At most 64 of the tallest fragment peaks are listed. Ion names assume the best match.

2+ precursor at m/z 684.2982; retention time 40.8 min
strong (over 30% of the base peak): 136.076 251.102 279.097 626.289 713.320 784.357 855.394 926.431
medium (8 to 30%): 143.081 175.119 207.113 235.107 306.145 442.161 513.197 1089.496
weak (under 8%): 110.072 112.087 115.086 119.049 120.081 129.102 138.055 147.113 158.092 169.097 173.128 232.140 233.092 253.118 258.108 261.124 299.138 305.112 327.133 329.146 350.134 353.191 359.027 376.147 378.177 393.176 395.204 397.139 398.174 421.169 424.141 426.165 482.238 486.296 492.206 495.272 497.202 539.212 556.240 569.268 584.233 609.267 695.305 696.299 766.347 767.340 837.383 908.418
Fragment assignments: 112.087 -> immonium R-NH3; 115.086 -> int(AA-CO); 136.076 -> immonium Y; 143.081 -> int(AA); 158.092 -> y1-NH3; 175.119 -> y1; 207.113 -> int(YA-CO); 232.140 -> y2; 235.107 -> int(YA); 251.102 -> a2; 279.097 -> b2; 299.138 -> int(YY-CO); 306.145 -> int(YAA); 327.133 -> int(YY); 378.177 -> y3-NH3; 395.204 -> y3; 442.161 -> b3; 482.238 -> y4; 513.197 -> b4; 556.240 -> a5; 569.268 -> y5; 584.233 -> b5; 609.267 -> y6-NH3; 626.289 -> y6; 695.305 -> y7-H2O; 696.299 -> y7-NH3; 713.320 -> y7; 766.347 -> y8-H2O; 784.357 -> y8; 837.383 -> y9-H2O; 855.394 -> y9; 908.418 -> y10-H2O; 926.431 -> y10; 1089.496 -> y11
Ranked matches: {"DYYAAASGSSYGR": "very high, 99%"}
Theoretical neutral mass: 1366.5790 Da
Mass error: +2.1 ppm
Bond coverage: 11 of 12
Stretches of unproven order: D1-Y2

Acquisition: Derived from Drosophila melanogaster. Digest: trypsin. The mass spectrometer used was Q Exactive, with HCD as the fragmentation method.